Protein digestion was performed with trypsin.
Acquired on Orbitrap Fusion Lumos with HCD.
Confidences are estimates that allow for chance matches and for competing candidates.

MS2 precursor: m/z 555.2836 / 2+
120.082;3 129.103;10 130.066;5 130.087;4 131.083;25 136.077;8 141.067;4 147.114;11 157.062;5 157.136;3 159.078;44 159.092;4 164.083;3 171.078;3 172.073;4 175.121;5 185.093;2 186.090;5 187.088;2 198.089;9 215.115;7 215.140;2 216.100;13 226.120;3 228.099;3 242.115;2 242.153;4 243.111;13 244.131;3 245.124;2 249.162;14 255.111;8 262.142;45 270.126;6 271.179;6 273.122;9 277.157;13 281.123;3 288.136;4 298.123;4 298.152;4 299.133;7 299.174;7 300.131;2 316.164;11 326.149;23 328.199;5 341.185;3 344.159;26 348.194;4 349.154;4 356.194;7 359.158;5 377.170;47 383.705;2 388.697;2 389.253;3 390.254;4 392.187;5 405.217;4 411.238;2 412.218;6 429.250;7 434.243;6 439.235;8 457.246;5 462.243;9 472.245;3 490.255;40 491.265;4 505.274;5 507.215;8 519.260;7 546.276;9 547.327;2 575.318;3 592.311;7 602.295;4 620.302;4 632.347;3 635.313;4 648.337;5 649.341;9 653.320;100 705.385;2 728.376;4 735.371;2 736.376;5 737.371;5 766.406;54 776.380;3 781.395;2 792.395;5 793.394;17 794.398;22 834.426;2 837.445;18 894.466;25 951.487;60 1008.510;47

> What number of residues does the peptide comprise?
Residues: 11.

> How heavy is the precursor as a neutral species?
1108.553 Da, the result of (m/z minus 1.00728) times 2.

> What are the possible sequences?
  TGGGAIYIDDK: confident

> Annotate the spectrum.
129.103 [y1-H2O+] | 130.087 [y1-NH3+] | 131.083 [a2+] | 136.077 [imm Y] | 141.067 [b2-H2O+] | 147.114 [y1+] | 159.078 [b2+] | 172.073 [internal-GGG] | 186.090 [internal-GGA] | 198.089 [b3-H2O+] | 216.100 [b3+] | 242.153 [internal-GAI] | 243.111 [internal-GGGA] | 244.131 [y2-H2O+] | 249.162 [internal-IY-CO] | 255.111 [b4-H2O+] | 262.142 [y2+] | 273.122 [b4+] | 277.157 [internal-IY] | 299.174 [internal-GGAI] | 316.164 [a5+] | 326.149 [b5-H2O+] | 344.159 [b5+] | 348.194 [internal-AIY] | 359.158 [y3-H2O+] | 377.170 [y3+] | 383.705 [y6++] | 392.187 [internal-YID] | 405.217 [internal-GAIY] | 429.250 [a6+] | 439.235 [b6-H2O+] | 457.246 [b6+] | 472.245 [y4-H2O+] | 490.255 [y4+] | 505.274 [internal-IYID] | 507.215 [internal-YIDD] | 546.276 [prec-H2O++] | 602.295 [b7-H2O+] | 635.313 [y5-H2O+] | 653.320 [y5+] | 766.406 [y6+] | 837.445 [y7+] | 894.466 [y8+] | 951.487 [y9+] | 1008.510 [y10+]
Probable second peptide in the scan: EWGSGSDTLR, 2+, precursor 554.26. Ions: 175.121 [y1+] | 389.253 [y3+] | 648.337 [y6+] | 735.371 [y7+] | 792.395 [y8+]